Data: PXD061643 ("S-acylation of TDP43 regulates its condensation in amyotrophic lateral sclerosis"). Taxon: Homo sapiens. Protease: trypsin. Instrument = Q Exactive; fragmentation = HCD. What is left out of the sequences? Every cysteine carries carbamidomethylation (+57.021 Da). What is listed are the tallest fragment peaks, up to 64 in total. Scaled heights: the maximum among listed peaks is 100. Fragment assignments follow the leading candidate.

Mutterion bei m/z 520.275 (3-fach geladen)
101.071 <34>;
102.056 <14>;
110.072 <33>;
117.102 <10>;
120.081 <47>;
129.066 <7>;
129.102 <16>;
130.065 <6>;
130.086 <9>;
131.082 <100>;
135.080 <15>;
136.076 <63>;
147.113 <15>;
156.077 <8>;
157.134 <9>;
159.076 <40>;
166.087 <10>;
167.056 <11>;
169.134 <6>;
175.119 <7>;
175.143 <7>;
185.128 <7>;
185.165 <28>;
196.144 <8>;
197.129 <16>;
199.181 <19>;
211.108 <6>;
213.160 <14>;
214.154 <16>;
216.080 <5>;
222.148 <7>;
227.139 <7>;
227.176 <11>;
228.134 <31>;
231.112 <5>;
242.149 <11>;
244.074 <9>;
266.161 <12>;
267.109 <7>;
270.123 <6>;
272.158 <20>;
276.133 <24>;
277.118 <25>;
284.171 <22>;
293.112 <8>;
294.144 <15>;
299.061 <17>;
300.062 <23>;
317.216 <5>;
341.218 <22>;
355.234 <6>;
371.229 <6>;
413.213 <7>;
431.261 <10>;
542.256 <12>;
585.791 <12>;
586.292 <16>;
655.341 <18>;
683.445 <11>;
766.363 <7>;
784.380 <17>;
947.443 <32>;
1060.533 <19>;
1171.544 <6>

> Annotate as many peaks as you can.
147.113 -> y1; 284.171 -> y2; 413.213 -> y3; 542.256 -> y4; 655.341 -> y5; 784.380 -> y6; 947.443 -> y7; 1060.533 -> y8; 159.076 -> b2; 272.158 -> b3; 371.229 -> b4; 129.102 -> y1-H2O; 130.086 -> y1-NH3; 266.161 -> y2-H2O; 766.363 -> y6-H2O; 1171.544 -> y9-NH3; 585.791 -> y9-H2O++; 586.292 -> y9-NH3++; 131.082 -> a2; 157.134 -> int. AL-CO; 185.128 -> int. AL; 185.165 -> int. LV-CO; 213.160 -> int. LV; 214.154 -> int. QI-CO; 228.134 -> int. VQ; 242.149 -> int. QI; 267.109 -> int. EH; 293.112 -> int. YE; 341.218 -> int. LVQ; 101.071 -> Q immonium; 102.056 -> E immonium; 110.072 -> H immonium; 136.076 -> Y immonium

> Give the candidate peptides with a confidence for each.
SALVQIYELEEHK
Confidence: very strong, 99%

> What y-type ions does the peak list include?
y1, y2, y3, y4, y5, y6, y7 and y8.

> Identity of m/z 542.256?
That peak, m/z 542.256, is y4: the last 4 residues (EEHK), charge 1+.

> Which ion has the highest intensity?
Peak m/z 131.082 -> a2: the first 2 residues (SA), charge 1+, minus CO.

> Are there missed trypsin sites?
Missed cleavages: none.